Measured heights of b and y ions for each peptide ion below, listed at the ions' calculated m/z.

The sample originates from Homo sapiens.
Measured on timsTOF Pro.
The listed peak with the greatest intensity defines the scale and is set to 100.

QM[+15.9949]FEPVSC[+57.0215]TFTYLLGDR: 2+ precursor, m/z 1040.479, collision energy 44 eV
1) 276.101   79 = b2
2) 347.167   89 = y3
3) 423.170   54 = b3
4) 460.251   38 = y4
5) 552.212   95 = b4
6) 573.336   68 = y5
7) 748.333   33 = b6
8) 837.446   100 = y7
9) 984.515   55 = y8
10) 995.396   68 = b8
11) 1085.563   64 = y9
12) 1243.512   17 = b10
13) 1245.593   49 = y10
14) 1332.625   30 = y11
15) 1344.560   38 = b11
16) 1528.746   45 = y13

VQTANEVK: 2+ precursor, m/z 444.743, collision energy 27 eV
1) 375.224   72 = y3
2) 489.267   80 = y4
3) 560.304   100 = y5
4) 643.305   41 = b6
5) 661.352   41 = y6
6) 789.410   84 = y7

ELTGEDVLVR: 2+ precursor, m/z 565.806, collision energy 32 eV
1) 387.271   18 = y3
2) 486.340   54 = y4
3) 601.367   58 = y5
4) 730.409   42 = y6
5) 787.431   58 = y7
6) 888.479   100 = y8
7) 1001.563   8 = y9

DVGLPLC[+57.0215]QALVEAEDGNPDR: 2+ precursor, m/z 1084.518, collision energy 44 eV
1) 272.124   65 = b3
2) 387.199   40 = y3
3) 482.261   71 = b5
4) 595.345   21 = b6
5) 673.290   100 = y6
6) 873.370   62 = y8
7) 954.471   61 = b9
8) 1002.412   62 = y9
9) 1067.555   46 = b10
10) 1101.481   67 = y10
11) 1166.624   20 = b11
12) 1285.602   7 = y12

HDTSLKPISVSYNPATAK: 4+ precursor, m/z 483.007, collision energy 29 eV
1) 218.150   14 = y2
2) 244.147   3 = y5++
3) 253.093   13 = b2
4) 301.169   13 = y6++
5) 319.198   39 = y3
6) 341.680   10 = b6++
7) 354.141   21 = b3
8) 390.206   25 = b7++
9) 390.235   10 = y4
10) 441.173   25 = b4
11) 446.748   18 = b8++
12) 487.287   100 = y5
13) 490.264   19 = b9++
14) 539.798   12 = b10++
15) 554.257   27 = b5
16) 575.809   17 = y11++
17) 583.314   9 = b11++
18) 601.330   12 = y6
19) 624.335   4 = y12++
20) 664.846   12 = b12++
21) 682.352   7 = b6
22) 688.383   6 = y13++
23) 721.867   7 = b13++
24) 764.394   10 = y7
25) 770.394   14 = b14++
26) 779.405   8 = b7
27) 851.426   18 = y8
28) 892.489   4 = b8
29) 950.494   5 = y9
30) 979.521   10 = b9
31) 1078.589   10 = b10
32) 1150.610   6 = y11
33) 1165.621   5 = b11

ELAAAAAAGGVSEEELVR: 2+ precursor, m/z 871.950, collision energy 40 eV
1) 385.208   19 = b4
2) 456.245   9 = b5
3) 527.282   23 = b6
4) 598.320   100 = b7
5) 645.357   33 = y5
6) 669.357   16 = b8
7) 726.378   17 = b9
8) 774.399   54 = y6
9) 861.431   52 = y7
10) 882.468   24 = b11
11) 960.500   10 = y8
12) 969.500   21 = b12
13) 1017.521   22 = y9
14) 1074.543   28 = y10
15) 1145.580   24 = y11
16) 1216.617   19 = y12
17) 1227.585   31 = b14
18) 1287.654   4 = y13
19) 1358.691   4 = y14

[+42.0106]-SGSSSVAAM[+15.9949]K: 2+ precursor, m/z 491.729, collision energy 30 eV
1) 294.148   50 = y2
2) 365.185   85 = y3
3) 436.222   89 = y4
4) 535.291   100 = y5
5) 618.273   63 = b7
6) 622.323   74 = y6
7) 709.355   51 = y7
8) 796.387   92 = y8
9) 853.408   85 = y9

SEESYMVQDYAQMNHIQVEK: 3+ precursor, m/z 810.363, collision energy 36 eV
1) 217.082   65 = b2
2) 276.155   100 = y2
3) 433.157   60 = b4
4) 503.282   61 = y4
5) 599.306   49 = y10++
6) 616.366   46 = y5
7) 753.425   47 = y6
8) 802.380   48 = y13++
9) 826.329   47 = b7
10) 851.914   6 = y14++
11) 867.468   21 = y7
12) 917.435   82 = y15++
13) 998.966   49 = y16++
14) 1107.004   39 = y18++
15) 1126.567   33 = y9

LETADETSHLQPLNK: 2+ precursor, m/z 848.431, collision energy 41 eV
1) 261.156   100 = y2
2) 471.293   94 = y4
3) 936.526   76 = y8
4) 1037.574   61 = y9
5) 1166.616   93 = y10
6) 1225.570   55 = b11

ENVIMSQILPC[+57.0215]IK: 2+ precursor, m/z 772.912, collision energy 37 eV
1) 244.093   43 = b2
2) 343.161   24 = b3
3) 456.245   29 = b4
4) 517.280   100 = y4
5) 587.286   70 = b5
6) 630.364   50 = y5
7) 674.318   35 = b6
8) 743.448   37 = y6
9) 802.376   26 = b7
10) 871.507   36 = y7
11) 915.460   4 = b8
12) 958.539   64 = y8
13) 1028.544   33 = b9
14) 1089.579   29 = y9
15) 1202.664   41 = y10
16) 1301.732   29 = y11

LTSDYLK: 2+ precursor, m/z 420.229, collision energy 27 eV
1) 215.139   30 = b2
2) 260.197   23 = y2
3) 423.260   23 = y3
4) 538.287   44 = y4
5) 580.261   35 = b5
6) 625.319   52 = y5
7) 726.367   100 = y6

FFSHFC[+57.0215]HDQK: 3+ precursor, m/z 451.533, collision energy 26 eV
1) 275.171   57 = y2
2) 295.144   100 = b2
3) 390.198   52 = y3
4) 486.211   71 = y7++
5) 519.235   68 = b4
6) 527.257   44 = y4
7) 529.727   73 = y8++
8) 687.288   12 = y5
9) 834.356   18 = y6

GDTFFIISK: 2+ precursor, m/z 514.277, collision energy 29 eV
1) 274.103   67 = b3
2) 347.229   67 = y3
3) 421.172   16 = b4
4) 460.313   75 = y4
5) 607.381   48 = y5
6) 754.450   100 = y6
7) 855.497   63 = y7
8) 881.440   42 = b8

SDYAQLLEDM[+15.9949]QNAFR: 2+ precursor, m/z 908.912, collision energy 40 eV
1) 507.267   25 = y4
2) 565.225   38 = b5
3) 678.309   85 = b6
4) 782.361   68 = y6
5) 791.393   67 = b7
6) 897.388   60 = y7
7) 920.436   100 = b8
8) 1026.431   56 = y8
9) 1139.515   58 = y9
10) 1182.498   32 = b10
11) 1252.599   77 = y10